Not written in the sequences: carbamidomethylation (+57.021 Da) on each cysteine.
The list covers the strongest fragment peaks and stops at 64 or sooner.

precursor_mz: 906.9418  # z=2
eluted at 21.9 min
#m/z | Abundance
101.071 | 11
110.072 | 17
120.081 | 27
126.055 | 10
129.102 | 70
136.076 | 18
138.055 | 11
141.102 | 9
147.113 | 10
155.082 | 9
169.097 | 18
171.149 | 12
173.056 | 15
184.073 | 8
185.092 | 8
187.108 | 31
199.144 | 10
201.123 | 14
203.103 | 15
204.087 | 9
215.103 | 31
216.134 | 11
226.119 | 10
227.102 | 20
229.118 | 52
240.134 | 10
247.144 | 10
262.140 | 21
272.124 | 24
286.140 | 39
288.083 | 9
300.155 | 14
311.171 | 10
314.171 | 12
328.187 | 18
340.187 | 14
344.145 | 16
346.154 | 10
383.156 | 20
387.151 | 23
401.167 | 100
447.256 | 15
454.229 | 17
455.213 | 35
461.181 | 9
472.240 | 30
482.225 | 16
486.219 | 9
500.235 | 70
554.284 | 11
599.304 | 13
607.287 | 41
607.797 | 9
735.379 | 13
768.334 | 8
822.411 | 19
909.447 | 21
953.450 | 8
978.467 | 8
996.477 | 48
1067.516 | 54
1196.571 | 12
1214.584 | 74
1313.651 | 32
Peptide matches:
1) GDLDVVFASSSKCGKDK, very strong, 99%
Modified residues: only the fixed ones
Elemental formula: C76H125N21O28S
Mass error: -1.8 ppm
Intensity explained: 73%
Cleavages seen: 14 of 16
Taxon: Homo sapiens
Measured neutral mass: 1811.869 Da
Residues the ladder does not order: G1-D2, G14-K15
Ions assigned: 401.17 -> b4, 1214.58 -> y11, 500.24 -> b5, 129.10 -> y1-H2O, 1067.52 -> y10, 229.12 -> internal-DL, 996.48 -> y9, 607.29 -> y5, 286.14 -> b3, 1313.65 -> y12, 187.11 -> internal-DV-CO, 215.10 -> internal-DV, 472.24 -> a5, 120.08 -> immonium F, 909.45 -> y8, 262.14 -> y2, 383.16 -> b4-H2O, 822.41 -> y7, 328.19 -> internal-LDV, 344.15 -> internal-DLD, 482.23 -> b5-H2O, 173.06 -> b2, 447.26 -> y4, 201.12 -> internal-DL-CO, 735.38 -> y6, 599.30 -> b6, 314.17 -> internal-DVV, 1196.57 -> y11-H2O, 171.15 -> internal-VV-CO, 216.13 -> internal-SK, 147.11 -> y1, 199.14 -> internal-VV, 346.15 -> internal-KCG, 247.14 -> internal-VF, 607.80 -> y11++, 461.18 -> internal-CGKD, 978.47 -> y9-H2O

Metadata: The sample was sourced from Homo sapiens. Fragmented using HCD.